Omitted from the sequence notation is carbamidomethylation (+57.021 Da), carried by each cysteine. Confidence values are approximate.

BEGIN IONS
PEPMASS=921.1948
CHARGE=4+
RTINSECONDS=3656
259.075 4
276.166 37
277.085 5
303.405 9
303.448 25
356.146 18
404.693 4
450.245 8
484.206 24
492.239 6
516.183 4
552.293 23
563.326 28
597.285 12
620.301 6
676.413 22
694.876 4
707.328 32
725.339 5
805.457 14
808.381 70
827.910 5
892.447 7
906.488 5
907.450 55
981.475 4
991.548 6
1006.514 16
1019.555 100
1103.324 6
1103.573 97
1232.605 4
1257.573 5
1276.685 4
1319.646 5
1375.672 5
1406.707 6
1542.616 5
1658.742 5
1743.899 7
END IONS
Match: HAQLLLEDVPEEQLQQQM[Oxidation]ESSEPVVTSQTDTR
Certainty: 99%
Theoretical neutral mass: 3680.7476 Da
Bond coverage: 16 of 31
Assignments: y2 (276.17), y4 (492.24), y5 (620.30), y6 (707.33), y7 (808.38), y7^2 (404.69), y8 (907.45), y9 (1006.51), y10 (1103.57), y10^2 (552.29), y11 (1232.61), y12 (1319.65), b4 (450.25), b5 (563.33), b6 (676.41), b7 (805.46), b9 (1019.56), b15 (1743.90), M[Oxidation]E-18 internal (259.08), M[Oxidation]E internal (277.09), PEE internal (356.15), PEEQ internal (484.21), PEEQL internal (597.29)

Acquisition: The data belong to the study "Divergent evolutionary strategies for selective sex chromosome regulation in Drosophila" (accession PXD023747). Source species: Drosophila virilis. Sample details: treatment: FLAG pull-down of MSL2vir-FLAG; extract: anti-FLAG affinity purification, on-bead tryptic digest. enzyme=trypsin. Mass spectrometer Q Exactive HF, fragmentation HCD.